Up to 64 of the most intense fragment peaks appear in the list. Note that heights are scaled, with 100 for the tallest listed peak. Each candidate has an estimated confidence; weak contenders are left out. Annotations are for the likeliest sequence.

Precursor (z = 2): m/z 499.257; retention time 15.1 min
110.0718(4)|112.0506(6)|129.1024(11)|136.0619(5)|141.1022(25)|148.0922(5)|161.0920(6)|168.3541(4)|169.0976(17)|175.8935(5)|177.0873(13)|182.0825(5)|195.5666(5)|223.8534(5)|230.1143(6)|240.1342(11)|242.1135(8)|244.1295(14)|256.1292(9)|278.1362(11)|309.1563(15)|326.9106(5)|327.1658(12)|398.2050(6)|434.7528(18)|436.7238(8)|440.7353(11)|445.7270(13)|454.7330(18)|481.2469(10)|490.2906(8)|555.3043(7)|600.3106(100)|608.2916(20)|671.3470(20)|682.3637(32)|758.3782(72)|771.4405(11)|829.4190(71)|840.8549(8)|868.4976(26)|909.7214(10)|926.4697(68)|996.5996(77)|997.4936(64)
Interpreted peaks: 161.0920 [y2 +AA], 600.3106 [y6], 671.3470 [y7 +A], 758.3782 [y8 +S], 829.4190 [y9 +A], 926.4697 [y10 +P], 169.0976 [b2 +AP], 240.1342 [b3 +A], 327.1658 [b4 +S], 398.2050 [b5 +A], 454.7330 [b10^2+], 309.1563 [b4-18], 445.7270 [b10-18^2+], 141.1022 [a2], 230.1143 [internal-ASA], 256.1292 [internal-PAS]
Top candidate: APASAPARDAA 99%
Modifications: none
Chemical formula: C41H68N14O15
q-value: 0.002
From protein: Protein HGH1 homolog (HGH1, Q9BTY7)
Observed mass: 996.499 Da
Residues the ladder does not order: P6-D9

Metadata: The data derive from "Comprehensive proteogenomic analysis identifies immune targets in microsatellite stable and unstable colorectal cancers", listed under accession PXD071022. Origin (species): Homo sapiens. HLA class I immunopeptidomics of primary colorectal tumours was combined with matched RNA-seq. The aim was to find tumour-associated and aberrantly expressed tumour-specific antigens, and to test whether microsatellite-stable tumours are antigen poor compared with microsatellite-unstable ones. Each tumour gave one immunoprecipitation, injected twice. Take into account that no protease digestion was applied to these peptides. Mass spectrometer used: Orbitrap Ascend.